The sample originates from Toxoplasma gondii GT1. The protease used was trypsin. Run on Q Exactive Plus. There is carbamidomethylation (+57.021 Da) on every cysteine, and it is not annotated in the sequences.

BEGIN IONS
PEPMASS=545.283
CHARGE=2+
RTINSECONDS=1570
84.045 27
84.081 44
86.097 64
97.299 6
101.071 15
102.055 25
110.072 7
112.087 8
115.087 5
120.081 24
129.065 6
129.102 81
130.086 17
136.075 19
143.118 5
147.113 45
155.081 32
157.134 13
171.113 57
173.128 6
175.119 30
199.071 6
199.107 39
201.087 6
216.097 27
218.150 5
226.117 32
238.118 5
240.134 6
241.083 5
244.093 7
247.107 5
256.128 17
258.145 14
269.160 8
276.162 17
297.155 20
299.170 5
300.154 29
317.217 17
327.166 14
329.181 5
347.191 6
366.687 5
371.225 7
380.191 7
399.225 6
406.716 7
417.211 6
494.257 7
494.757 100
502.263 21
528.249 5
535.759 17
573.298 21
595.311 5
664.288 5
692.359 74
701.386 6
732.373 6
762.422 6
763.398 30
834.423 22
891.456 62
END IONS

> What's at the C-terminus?
It is lysine (K).

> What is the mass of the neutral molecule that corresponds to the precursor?
1088.551 Da, the result of (m/z minus 1.00728) times 2.

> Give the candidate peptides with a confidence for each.
TPGAAPTFAEK, probability 99%

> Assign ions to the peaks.
y10++ 494.757
y1-H2O 129.102
y6 692.359
y9 891.456
a2 171.113
y1 147.113
imm(K-NH3) 84.081
b2 199.107
internal PGA 226.117
internal PG 155.081
y7 763.398
imm(E-H2O) 84.045
imm(E) 102.055
imm(F) 120.081
y8 834.423
internal PGAA 297.155
b3 256.128
y1-NH3 130.086
internal GA-CO 101.071
b4 327.166
y2-H2O 258.145
y4 494.257
b5-H2O 380.191
y3 347.191
internal AAP 240.134
internal APTF 417.211
internal AE 201.087
internal GA 129.065
y3-H2O 329.181
y5 595.311
b3-H2O 238.118
a4 299.170